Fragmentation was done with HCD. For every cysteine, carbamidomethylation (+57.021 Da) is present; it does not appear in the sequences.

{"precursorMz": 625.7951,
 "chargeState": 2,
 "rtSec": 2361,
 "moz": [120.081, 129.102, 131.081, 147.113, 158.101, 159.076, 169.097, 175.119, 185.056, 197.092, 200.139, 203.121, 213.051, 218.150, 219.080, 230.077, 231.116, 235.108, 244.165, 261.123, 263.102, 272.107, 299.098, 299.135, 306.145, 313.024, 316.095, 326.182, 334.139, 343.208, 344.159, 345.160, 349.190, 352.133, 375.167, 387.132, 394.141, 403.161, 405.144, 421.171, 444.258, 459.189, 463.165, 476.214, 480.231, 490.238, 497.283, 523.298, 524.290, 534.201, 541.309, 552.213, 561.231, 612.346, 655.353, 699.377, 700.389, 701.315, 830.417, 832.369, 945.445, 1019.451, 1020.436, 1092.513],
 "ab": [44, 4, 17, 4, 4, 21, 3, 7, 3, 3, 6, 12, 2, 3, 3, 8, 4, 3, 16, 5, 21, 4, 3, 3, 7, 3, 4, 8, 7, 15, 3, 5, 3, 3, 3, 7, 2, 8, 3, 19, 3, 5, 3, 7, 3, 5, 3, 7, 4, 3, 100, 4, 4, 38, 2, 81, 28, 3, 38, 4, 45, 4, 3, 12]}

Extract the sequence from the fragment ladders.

A neutral mass of 1249.576 Da follows from the precursor at m/z 625.7951 with charge 2+.

y fragments, read from the C-terminus, starting with one water and one proton (19.018):
y1 175.119: +156.101 = R
y3 343.208: +168.089 = a mass that would fit A + P
y4 444.258: +101.050 = T
y5 541.309: +97.051 = P
y6 612.346: +71.037 = A
y7 699.377: +87.031 = S
y8 830.417: +131.040 = M
y9 945.445: +115.028 = D
y10 1092.513: +147.068 = F
Between the last y ion and the whole peptide (MH+): 158.07 = a mass that would fit A + S, or G + T

b ions: N-terminus first, starting mass one proton (1.007):
b2 159.076: +158.069 = a mass that would fit A + S, or G + T
b3 306.145: +147.069 = F
b4 421.171: +115.026 = D
b5 552.213: +131.042 = M

Together the steps give [158.069]FDMSAPT[168.089]R, with each open stretch written as its mass.

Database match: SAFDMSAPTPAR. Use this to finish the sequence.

SA accounts for the 158.069 gap (calc. 158.069).
PA accounts for the 168.089 gap (calc. 168.090).
Calculated mass 1249.576 Da; observed 1249.576 Da.

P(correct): 0.99
Ion assignments: 541.31 [y(5)]; 699.38 [y(7)]; 945.45 [y(9)]; 120.08 [imm F]; 612.35 [y(6)]; 830.42 [y(8)]; 159.08 [b(2)]; 263.10 [FD internal]; 421.17 [b(4)]; 131.08 [a(2)]; 343.21 [y(3)]; 1092.51 [y(10)]; 326.18 [y(3)-NH3]; 403.16 [b(4)-H2O]; 175.12 [y(1)]; 306.15 [b(3)]; 334.14 [AFD internal]; 523.30 [y(5)-H2O]; 552.21 [b(5)]; 219.08 [MS internal]; 444.26 [y(4)]; 534.20 [b(5)-H2O]; 235.11 [FD-CO internal]; 405.14 [DMSA internal]; 169.10 [AP internal]; 394.14 [FDM internal]